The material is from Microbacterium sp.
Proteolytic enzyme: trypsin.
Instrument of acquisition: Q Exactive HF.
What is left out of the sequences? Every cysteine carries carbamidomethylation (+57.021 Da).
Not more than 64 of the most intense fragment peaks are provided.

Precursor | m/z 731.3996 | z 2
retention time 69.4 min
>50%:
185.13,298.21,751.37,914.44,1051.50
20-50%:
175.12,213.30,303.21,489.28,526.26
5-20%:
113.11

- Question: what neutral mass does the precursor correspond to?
  Mass (neutral) 1460.785 Da, computed as (m/z − 1.00728) × 2.

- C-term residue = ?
  Arginine, R.

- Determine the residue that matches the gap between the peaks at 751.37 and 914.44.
  The gap comes to 163.07. The residue that fits is tyrosine (Y), residue mass 163.06.

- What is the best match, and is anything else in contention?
  IALLHYFDGEKR (prob. 99%)

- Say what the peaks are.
  y1 175.12 | b2 185.13 | b3 298.21 | y2 303.21 | y4 489.28 | y8^2 526.26 | y6 751.37 | y7 914.44 | y8 1051.50